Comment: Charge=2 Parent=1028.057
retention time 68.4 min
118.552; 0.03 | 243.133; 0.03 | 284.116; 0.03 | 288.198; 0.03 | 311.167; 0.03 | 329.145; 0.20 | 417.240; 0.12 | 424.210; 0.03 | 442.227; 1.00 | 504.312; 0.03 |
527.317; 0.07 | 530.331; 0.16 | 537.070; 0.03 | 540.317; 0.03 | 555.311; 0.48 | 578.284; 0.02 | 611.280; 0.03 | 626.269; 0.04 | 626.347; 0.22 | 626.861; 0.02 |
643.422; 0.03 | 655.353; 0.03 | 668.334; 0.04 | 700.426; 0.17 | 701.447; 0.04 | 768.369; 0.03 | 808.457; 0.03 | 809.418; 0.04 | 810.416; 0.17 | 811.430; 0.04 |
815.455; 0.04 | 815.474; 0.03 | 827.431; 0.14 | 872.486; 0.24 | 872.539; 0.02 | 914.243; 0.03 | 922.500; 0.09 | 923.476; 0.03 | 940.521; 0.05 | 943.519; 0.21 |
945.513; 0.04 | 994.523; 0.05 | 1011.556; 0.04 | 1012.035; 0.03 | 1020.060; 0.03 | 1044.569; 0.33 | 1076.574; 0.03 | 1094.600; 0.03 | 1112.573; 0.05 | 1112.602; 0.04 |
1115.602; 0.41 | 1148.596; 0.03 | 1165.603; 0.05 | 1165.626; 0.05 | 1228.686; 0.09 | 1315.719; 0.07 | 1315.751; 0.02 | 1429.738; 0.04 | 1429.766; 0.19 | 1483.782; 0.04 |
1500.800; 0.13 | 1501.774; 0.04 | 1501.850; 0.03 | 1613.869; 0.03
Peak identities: [(288.198, "y2"), (417.240, "y3"), (530.331, "y4"), (643.422, "y5"), (700.426, "y6"), (815.455, "y7"), (872.486, "y8"), (943.519, "y9"), (1044.569, "y10"), (1115.602, "y11"), (1228.686, "y12"), (1315.719, "y13"), (1429.766, "y14"), (1500.800, "y15"), (1613.869, "y16"), (329.145, "b3"), (442.227, "b4"), (555.311, "b5"), (626.347, "b6"), (827.431, "b8"), (940.521, "b9"), (1011.556, "b10"), (1112.602, "b11"), (1483.782, "y15-NH3"), (809.418, "b8-H2O"), (922.500, "b9-H2O"), (923.476, "b9-NH3"), (994.523, "b10-NH3"), (1094.600, "b11-H2O"), (1165.626, "b12-H2O"), (527.317, "a5"), (243.133, "int EL")]
Best match: (+57.02)-AAELIANSLATAGDGLIELR (70%)

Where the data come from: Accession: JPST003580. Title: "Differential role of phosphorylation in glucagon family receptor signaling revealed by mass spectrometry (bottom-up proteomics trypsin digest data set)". The sample originates from Homo sapiens. The sample: strain: FreeStyle 293-F; material: cells; treatment: biotinylated GCGR agonist; dose: 1 µM; time: 10 min. The peptides come from proteins digested with trypsin.